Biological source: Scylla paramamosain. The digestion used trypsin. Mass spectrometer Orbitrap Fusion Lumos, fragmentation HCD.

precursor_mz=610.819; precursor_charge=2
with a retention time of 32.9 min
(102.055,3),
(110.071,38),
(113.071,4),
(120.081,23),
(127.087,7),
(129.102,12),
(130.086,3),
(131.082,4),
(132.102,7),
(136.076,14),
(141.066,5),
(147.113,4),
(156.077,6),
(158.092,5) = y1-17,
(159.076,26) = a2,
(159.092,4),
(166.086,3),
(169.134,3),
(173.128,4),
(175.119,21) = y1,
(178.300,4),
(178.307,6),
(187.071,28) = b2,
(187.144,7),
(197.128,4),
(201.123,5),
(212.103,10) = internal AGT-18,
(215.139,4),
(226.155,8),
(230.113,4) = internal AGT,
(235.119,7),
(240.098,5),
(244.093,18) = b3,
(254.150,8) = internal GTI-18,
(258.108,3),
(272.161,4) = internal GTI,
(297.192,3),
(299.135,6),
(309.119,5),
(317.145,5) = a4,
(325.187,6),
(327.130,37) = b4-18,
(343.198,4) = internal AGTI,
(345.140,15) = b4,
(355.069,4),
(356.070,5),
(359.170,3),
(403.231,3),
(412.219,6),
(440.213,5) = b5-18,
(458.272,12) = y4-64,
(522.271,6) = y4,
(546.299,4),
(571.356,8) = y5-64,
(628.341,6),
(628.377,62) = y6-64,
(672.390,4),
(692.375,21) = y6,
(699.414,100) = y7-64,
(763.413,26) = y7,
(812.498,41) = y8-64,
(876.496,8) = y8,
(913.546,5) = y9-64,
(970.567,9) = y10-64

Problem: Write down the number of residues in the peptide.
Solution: A total of 12 residues.

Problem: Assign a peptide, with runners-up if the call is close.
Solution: DAGTIAGLTVM[+15.9949]R [very strong]